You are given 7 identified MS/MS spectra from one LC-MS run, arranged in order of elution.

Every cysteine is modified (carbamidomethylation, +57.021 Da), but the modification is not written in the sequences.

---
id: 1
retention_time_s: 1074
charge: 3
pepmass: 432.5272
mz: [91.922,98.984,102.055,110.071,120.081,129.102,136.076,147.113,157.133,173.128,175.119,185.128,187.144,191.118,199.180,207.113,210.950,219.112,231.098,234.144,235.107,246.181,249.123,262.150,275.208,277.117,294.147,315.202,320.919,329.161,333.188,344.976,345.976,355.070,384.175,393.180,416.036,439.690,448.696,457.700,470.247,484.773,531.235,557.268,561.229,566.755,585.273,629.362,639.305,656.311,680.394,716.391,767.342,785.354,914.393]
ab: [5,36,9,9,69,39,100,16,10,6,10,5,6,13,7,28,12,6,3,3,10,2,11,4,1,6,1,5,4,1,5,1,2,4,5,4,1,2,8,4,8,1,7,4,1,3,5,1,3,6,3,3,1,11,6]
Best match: YAFEEADHASR, 0.99
Precursor mass error: +1.5 ppm | Bonds covered: 10 of 10 | Observed mass: 1294.560 Da
Annotation: 102.055 Imm-E, 110.071 Imm-H, 120.081 Imm-F, 136.076 Imm-Y, 175.119 y1, 191.118 internal AF-CO, 207.113 a2, 219.112 internal AF, 235.107 b2, 249.123 internal FE-CO, 262.150 y2, 277.117 internal FE, 333.188 y3, 384.175 y7-H2O^2+, 393.180 y7^2+, 448.696 y8-H2O^2+, 457.700 y8^2+, 470.247 y4, 531.235 y9^2+, 561.229 b10^2+, 566.755 y10^2+, 585.273 y5, 656.311 y6, 767.342 y7-H2O, 785.354 y7, 914.393 y8

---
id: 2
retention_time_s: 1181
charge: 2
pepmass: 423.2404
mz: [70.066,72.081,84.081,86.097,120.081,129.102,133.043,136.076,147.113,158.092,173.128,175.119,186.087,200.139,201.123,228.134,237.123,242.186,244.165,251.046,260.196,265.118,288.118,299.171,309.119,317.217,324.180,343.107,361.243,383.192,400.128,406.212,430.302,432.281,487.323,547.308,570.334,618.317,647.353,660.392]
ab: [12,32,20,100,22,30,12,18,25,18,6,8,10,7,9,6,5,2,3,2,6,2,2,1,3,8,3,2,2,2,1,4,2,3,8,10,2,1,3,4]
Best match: NAIDATIK, 0.90
Precursor mass error: +1.0 ppm | Bonds covered: 6 of 7 | Observed mass: 844.466 Da
Annotation: 84.081 Imm-K-NH3, 86.097 Imm-L/I, 129.102 y1-H2O, 147.113 y1, 158.092 a2, 186.087 b2, 242.186 y2-H2O, 260.196 y2, 288.118 internal DAT, 299.171 b3, 361.243 y3, 432.281 y4, 547.308 y5, 660.392 y6

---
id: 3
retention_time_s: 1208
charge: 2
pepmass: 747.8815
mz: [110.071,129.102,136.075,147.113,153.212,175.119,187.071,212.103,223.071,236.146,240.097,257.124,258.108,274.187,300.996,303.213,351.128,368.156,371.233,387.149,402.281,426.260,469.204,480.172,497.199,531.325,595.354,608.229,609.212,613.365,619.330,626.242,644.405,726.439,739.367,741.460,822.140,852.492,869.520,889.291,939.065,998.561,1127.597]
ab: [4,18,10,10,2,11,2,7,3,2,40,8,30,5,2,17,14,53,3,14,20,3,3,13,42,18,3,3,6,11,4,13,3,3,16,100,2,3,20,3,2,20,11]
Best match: (-17.03)-QQQEEQPLEVRK, 0.99
Precursor mass error: +0.7 ppm | Bonds covered: 10 of 11 | Observed mass: 1493.748 Da
Annotation: 129.102 y1-H2O, 147.113 y1, 212.103 a2, 223.071 b2-NH3, 240.097 b2, 257.124 internal QQ, 258.108 internal QE, 303.213 y2, 351.128 b3-NH3, 368.156 b3, 371.233 y6^2+, 387.149 internal QEE, 402.281 y3, 426.260 y7-H2O^2+, 469.204 a4, 480.172 b4-NH3, 497.199 b4, 531.325 y4, 595.354 internal PLEVR, 608.229 b5-H2O, 609.212 b5-NH3, 619.330 y10-H2O^2+, 626.242 b5, 644.405 y5, 739.367 p-NH3^2+, 741.460 y6, 852.492 y7-NH3, 869.520 y7, 998.561 y8, 1127.597 y9

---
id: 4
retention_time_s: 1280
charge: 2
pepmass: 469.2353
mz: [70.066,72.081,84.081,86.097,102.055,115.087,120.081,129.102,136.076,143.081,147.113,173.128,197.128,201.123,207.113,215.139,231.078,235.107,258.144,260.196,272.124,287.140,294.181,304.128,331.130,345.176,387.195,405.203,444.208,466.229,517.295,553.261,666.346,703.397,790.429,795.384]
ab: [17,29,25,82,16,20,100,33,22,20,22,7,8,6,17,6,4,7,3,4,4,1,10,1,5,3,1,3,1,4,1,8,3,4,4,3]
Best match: AAELSGDFK, 0.90
Precursor mass error: +0.8 ppm | Bonds covered: 6 of 8 | Observed mass: 936.456 Da
Annotation: 84.081 Imm-K-NH3, 86.097 Imm-L/I, 102.055 Imm-E, 115.087 a2, 120.081 Imm-F, 129.102 y1-H2O, 143.081 b2, 147.113 y1, 173.128 internal LS-CO, 201.123 internal LS, 258.144 internal LSG, 272.124 b3, 294.181 y2, 466.229 y4, 553.261 y5, 666.346 y6, 795.384 y7

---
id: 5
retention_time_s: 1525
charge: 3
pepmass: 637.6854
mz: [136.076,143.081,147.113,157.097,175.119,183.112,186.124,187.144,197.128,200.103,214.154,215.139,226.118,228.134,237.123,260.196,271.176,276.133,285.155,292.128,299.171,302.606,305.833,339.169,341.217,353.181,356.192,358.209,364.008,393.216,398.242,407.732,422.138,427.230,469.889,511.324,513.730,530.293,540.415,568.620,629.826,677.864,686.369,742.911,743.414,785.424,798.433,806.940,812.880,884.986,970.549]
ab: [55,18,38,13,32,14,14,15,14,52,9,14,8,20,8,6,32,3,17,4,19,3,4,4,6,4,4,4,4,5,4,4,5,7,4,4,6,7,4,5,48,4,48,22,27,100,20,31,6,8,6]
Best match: AAGVQILNSSGKPGQGASIR, 0.90
Precursor mass error: +0.5 ppm | Bonds covered: 9 of 19 | Observed mass: 1910.034 Da
Annotation: 143.081 b2, 157.097 internal GV, 175.119 y1, 186.124 internal GK, 200.103 b3, 228.134 internal VQ, 271.176 y2-NH3, 285.155 internal GVQ, 299.171 b4, 341.217 internal VQI, 356.192 internal AGVQ, 358.209 y3-NH3, 393.216 y8^2+, 398.242 internal GVQI, 427.230 b5, 629.826 y13^2+, 686.369 y14^2+, 742.911 y15^2+, 743.414 y15^2+ isotope, 785.424 y8, 798.433 y16-NH3^2+, 806.940 y16^2+, 884.986 y18^2+, 970.549 y10

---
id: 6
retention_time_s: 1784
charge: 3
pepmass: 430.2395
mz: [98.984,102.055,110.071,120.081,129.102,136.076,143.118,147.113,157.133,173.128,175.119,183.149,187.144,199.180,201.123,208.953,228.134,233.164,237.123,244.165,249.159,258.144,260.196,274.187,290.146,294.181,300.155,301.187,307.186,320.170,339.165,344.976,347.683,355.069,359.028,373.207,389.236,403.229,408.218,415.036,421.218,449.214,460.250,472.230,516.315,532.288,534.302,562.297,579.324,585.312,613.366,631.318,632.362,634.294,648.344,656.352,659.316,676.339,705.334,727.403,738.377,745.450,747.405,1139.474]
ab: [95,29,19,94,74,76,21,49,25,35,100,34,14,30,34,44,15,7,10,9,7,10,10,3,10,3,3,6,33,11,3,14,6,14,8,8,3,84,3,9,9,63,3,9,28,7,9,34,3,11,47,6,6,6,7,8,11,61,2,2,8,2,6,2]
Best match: RYEINPIIDR, 0.99
Precursor mass error: +2.4 ppm | Bonds covered: 8 of 9 | Observed mass: 1287.697 Da
Annotation: 102.055 Imm-E, 136.076 Imm-Y, 175.119 y1, 228.134 internal IN, 290.146 y2, 307.186 y5^2+, 320.170 b2, 403.229 y3, 421.218 a3, 449.214 b3, 516.315 y4, 534.302 a4, 562.297 b4, 613.366 y5, 648.344 a5, 659.316 b5-NH3, 676.339 b5, 727.403 y6

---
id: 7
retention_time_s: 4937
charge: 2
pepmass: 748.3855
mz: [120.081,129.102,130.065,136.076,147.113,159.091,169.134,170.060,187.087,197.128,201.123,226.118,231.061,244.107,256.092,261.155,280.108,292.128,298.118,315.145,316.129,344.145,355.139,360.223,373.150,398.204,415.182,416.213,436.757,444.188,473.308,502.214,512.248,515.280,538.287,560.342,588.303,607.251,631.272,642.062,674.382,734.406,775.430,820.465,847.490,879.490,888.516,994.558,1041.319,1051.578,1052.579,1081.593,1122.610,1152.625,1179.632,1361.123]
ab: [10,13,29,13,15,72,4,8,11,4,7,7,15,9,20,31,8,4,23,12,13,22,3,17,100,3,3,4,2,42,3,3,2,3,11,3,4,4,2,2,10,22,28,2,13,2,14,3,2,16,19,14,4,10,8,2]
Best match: DDIASFLPVYLDK, 0.99
Precursor mass error: -2.8 ppm | Bonds covered: 8 of 12 | Observed mass: 1494.756 Da
Annotation: 120.081 Imm-F, 129.102 y1-H2O, 136.076 Imm-Y, 147.113 y1, 231.061 b2, 344.145 b3, 415.182 b4, 502.214 b5, 538.287 y4, 588.303 internal PVYLD, 631.272 b6-H2O, 734.406 y6, 847.490 y7, 994.558 y8, 1081.593 y9, 1152.625 y10

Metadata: The protein sample was treated with trypsin for digestion. Note that the instrument was Q Exactive HF.